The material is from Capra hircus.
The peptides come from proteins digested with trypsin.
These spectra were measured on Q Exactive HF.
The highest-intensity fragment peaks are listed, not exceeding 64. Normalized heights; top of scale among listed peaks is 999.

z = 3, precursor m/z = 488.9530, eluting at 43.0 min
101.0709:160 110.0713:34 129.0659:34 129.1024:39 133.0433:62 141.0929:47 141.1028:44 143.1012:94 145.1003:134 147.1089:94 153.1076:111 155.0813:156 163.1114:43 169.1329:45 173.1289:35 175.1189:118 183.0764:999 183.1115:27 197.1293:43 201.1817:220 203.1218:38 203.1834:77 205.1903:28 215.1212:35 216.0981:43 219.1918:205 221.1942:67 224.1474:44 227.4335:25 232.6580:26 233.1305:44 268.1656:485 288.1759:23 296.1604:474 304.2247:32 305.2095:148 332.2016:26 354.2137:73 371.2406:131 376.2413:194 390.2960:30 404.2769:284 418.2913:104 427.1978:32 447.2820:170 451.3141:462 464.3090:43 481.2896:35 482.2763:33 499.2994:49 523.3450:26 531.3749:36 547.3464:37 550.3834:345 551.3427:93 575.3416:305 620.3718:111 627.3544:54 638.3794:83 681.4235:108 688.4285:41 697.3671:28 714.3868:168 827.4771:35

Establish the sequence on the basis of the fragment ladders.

The precursor appears at m/z 488.9530 with charge 3+; its neutral mass is 1463.837 Da.

y-ion ladder, read starting at the C-terminus, from H2O plus a proton (19.018):
y1 175.1189: +156.1011 = R
y3 371.2406: +196.1217 = possibly P + V
y4 499.2994: +128.0588 = Q
y5 627.3544: +128.0550 = Q
y6 714.3868: +87.0324 = S
y7 827.4771: +113.0903 = L/I
The gap from the last y ion to the whole peptide (MH+) is 637.37, which corresponds to possibly F + W, after taking off the terminal +304.21

Reading from the N-terminal end, the b series starts at a proton (1.007):
b1 404.2769: +403.2696 = V with the terminal +304.21
b2 551.3427: +147.0658 = F
b3 638.3794: +87.0367 = S

From these steps alone: [+304.2054]-VFSLSQQ{196.1217}R. L = Leu or Ile.

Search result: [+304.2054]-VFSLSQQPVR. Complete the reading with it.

PV accounts for the 196.1217 gap (calc. 196.121).
The peptide's calculated mass is 1463.840 Da.

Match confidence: 99%
Fragment ions:
- Q immonium, 101.0709
- y1+, 175.1189
- whole tag, 305.2095
- y3-NH3+, 354.2137
- y3+, 371.2406
- b1+, 404.2769
- y4-H2O+, 481.2896
- y4-NH3+, 482.2763
- y4+, 499.2994
- a2+, 523.3450
- b2+, 551.3427
- b3-H2O+, 620.3718
- y5+, 627.3544
- b3+, 638.3794
- y6-NH3+, 697.3671
- y6+, 714.3868
- y7+, 827.4771